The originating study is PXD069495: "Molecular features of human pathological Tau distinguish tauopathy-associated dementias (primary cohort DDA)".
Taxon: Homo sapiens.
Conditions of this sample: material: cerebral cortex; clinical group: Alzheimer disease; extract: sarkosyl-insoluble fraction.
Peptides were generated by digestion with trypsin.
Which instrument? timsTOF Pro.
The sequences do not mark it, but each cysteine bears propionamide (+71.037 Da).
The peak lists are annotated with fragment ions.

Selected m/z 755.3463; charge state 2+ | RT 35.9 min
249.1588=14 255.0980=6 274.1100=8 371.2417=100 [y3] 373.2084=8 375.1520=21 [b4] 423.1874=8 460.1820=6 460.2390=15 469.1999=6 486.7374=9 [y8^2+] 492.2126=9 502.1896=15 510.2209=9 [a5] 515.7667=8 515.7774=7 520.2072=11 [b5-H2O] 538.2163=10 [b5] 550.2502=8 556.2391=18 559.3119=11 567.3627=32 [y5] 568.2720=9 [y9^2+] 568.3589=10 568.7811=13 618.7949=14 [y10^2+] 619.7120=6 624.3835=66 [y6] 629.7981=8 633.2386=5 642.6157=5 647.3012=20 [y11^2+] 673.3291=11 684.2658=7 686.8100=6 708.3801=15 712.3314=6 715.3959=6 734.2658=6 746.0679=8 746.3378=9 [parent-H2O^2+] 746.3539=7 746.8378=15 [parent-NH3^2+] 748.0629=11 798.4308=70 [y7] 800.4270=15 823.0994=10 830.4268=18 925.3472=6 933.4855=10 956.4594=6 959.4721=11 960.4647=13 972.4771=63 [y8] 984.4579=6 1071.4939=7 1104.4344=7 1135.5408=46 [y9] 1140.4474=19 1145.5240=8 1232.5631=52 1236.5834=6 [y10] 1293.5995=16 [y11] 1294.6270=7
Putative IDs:
- SEGTYCCGPVPVR (confidence 99%)
Formula: C63H100N18O21S2
Error: +1.9 ppm
Intensity explained: 53%
Bond coverage: 8 of 12
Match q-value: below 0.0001
From protein: Protein-glutamine gamma-glutamyltransferase 2 (TGM2, P21980)
Residues: 365-377